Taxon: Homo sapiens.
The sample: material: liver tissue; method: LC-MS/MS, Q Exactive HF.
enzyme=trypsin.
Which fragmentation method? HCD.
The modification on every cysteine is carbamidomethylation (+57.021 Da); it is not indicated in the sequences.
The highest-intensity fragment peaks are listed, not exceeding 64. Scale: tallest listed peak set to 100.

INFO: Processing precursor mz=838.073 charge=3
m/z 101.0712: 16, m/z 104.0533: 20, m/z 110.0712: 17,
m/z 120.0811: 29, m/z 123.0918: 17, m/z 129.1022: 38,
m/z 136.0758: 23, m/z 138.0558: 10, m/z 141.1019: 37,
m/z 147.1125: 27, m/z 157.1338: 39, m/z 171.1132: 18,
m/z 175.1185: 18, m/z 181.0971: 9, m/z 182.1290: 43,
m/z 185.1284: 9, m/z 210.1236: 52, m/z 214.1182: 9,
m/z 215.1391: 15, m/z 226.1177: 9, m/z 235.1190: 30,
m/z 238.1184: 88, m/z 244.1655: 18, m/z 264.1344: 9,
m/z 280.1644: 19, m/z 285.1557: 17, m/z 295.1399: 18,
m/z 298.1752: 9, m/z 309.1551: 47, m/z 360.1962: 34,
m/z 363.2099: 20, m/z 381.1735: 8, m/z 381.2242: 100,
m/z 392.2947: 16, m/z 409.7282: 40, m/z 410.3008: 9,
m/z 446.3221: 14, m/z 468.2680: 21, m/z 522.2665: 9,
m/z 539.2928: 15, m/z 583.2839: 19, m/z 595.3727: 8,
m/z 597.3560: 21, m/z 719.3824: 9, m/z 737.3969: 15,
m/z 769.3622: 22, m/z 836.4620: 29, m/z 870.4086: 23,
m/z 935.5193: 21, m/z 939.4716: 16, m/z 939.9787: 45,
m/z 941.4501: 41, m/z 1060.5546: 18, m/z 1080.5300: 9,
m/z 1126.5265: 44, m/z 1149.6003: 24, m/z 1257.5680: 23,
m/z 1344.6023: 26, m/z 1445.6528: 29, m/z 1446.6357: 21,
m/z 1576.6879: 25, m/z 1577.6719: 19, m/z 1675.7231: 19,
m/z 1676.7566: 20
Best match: [Acetyl]-VNAVNPTVVMTSMGQATWSDPHK
ID confidence: 0.99
Modified residues: acetylation on the N-terminus
Elemental formula: C108H170N30O35S2
Protein: L-xylulose reductase (DCXR, Q7Z4W1)
Protein positions: 174-196
Protein's organism: Homo sapiens
Observed mass: 2511.197 Da
Marked peaks: 147.1125 y1 +K | 381.2242 y3 +PH | 583.2839 y5 +SD | 769.3622 y6 +W | 870.4086 y7 +T | 941.4501 y8 +A | 1126.5265 y10 +GQ | 1257.5680 y11 +M | 1344.6023 y12 +S | 1445.6528 y13 +T | 1576.6879 y14 +M | 129.1022 y1-H2O | 238.1184 b2-H2O | 309.1551 b3-H2O | 522.2665 b5-H2O | 280.1644 int PTV-H2O | 285.1557 int NAV | 298.1752 int PTV | 101.0712 immonium Q | 104.0533 immonium M | 110.0712 immonium H